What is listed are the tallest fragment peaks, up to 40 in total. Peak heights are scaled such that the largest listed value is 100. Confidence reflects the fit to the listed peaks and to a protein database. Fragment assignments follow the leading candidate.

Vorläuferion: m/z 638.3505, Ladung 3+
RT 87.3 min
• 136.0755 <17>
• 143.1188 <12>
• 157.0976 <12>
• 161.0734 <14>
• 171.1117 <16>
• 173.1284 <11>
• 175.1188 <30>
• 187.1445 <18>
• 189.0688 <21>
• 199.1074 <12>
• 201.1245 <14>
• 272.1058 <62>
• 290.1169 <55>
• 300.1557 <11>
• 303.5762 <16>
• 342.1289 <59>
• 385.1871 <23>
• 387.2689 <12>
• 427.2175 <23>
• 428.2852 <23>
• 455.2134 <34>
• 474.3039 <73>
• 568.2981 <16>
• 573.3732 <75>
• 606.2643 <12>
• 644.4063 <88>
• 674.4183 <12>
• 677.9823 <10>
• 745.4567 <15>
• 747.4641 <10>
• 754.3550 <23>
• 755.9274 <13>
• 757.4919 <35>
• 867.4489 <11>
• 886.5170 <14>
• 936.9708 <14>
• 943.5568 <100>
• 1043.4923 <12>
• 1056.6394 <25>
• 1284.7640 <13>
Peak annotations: 943.56: y9, 644.41: y6, 573.37: y5, 474.30: y4, 272.11: b3-H2O, 342.13: int. PED, 290.12: b3, 757.49: y7, 455.21: int. IPED, 175.12: y1, 1056.64: y10, 385.19: b4-H2O, 189.07: b2, 171.11: int. LG, 568.30: int. PEDIL, 161.07: a2, 201.12: int. SI, 755.93: y14(2+), 387.27: y3, 143.12: int. LG-CO, 300.16: int. LGE, 173.13: int. SI-CO
Sequences that fit: {"GMTIPEDILGEIAVSIVR": "99%"}
PTMs: none; Formula: C84H145N21O27S; Theoretical neutral mass: 1912.0339 Da; Mass error: -2.2 ppm; Backbone bonds with an ion: 11 of 17; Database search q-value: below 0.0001; Species: Bos taurus; Precursor neutral mass: 1912.030 Da; Residues whose order the peaks leave open: G1-M2, P5-I8, G10-E11, I16-V17

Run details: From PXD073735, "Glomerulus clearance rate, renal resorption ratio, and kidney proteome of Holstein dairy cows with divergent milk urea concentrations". Origin (species): Bos taurus. Experimental condition: strain: German Holstein; material: kidney cortex and medulla; medium: total mixed ration, 15% crude protein. The enzyme used for digestion was trypsin. Spectra from Q Exactive HF.